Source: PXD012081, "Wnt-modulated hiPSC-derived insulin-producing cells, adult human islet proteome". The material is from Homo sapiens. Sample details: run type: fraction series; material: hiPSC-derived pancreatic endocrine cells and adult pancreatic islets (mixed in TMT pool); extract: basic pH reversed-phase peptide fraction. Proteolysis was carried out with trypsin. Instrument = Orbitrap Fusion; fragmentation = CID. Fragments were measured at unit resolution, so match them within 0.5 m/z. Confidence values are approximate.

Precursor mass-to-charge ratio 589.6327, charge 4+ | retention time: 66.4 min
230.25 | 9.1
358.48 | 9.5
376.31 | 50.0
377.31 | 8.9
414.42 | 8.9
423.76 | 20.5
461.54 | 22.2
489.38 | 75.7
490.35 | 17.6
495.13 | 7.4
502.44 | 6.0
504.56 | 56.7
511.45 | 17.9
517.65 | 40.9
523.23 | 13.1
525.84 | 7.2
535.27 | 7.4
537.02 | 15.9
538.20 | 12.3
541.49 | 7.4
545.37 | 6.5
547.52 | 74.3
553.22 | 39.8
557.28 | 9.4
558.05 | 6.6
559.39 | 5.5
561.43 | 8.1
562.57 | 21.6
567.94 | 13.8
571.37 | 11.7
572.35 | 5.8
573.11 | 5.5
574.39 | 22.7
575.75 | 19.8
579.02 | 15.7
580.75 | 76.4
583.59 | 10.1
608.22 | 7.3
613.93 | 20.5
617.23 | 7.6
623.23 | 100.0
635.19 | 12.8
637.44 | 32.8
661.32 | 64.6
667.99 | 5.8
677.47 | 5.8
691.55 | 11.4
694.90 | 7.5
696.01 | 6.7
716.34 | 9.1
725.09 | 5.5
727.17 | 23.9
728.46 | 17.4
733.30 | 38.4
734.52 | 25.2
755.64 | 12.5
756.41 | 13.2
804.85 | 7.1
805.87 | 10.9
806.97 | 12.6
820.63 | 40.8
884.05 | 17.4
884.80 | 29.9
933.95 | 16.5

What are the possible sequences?
  [TMT6plex]-K[TMT6plex]QK[TMT6plex]PVLEEQVIK[TMT6plex]: 98%

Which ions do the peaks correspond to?
376.31 = y_1; 489.38 = y_2; 716.34 = y_4; 537.02 = b_3^2; 635.19 = b_5^2; 691.55 = b_6^2; 461.54 = b_6^3; 756.41 = b_7^2; 504.56 = b_7^3; 820.63 = b_8^2; 547.52 = b_8^3; 933.95 = b_10^2; 623.23 = b_10^3; 571.37 = y_3-NH3; 559.39 = a_1; 377.31 = y_1 isotope; 490.35 = y_2 isotope; 572.35 = y_3-NH3 isotope

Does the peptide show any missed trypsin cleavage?
1 skipped, after K1.

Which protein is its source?
Kinectin (KTN1, Q86UP2), residues 120 to 131.